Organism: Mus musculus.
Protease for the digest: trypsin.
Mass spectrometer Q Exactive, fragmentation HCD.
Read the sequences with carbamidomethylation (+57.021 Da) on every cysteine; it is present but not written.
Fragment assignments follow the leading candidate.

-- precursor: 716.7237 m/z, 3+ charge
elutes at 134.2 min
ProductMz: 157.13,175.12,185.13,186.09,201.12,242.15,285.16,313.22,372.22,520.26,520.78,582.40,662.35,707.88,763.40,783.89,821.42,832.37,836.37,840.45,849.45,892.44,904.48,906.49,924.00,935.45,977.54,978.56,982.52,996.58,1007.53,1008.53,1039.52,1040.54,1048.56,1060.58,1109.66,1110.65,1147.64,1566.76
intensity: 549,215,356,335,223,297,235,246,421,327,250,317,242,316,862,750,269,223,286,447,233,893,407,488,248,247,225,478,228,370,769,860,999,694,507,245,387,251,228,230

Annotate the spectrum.
662.35 -> y5, 763.40 -> y6, 892.44 -> y7, 1039.52 -> y8, 520.26 -> y8 2+, 1566.76 -> y13, 783.89 -> y13 2+, 904.48 -> y15 2+, 982.52 -> y17 2+, 185.13 -> b2, 242.15 -> b3, 582.40 -> b6, 996.58 -> b10, 1109.66 -> b11, 978.56 -> b10-H2O, 157.13 -> a2, 201.12 -> int SL

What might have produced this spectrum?
- ALGVKLPETSLFETEETRK | 99%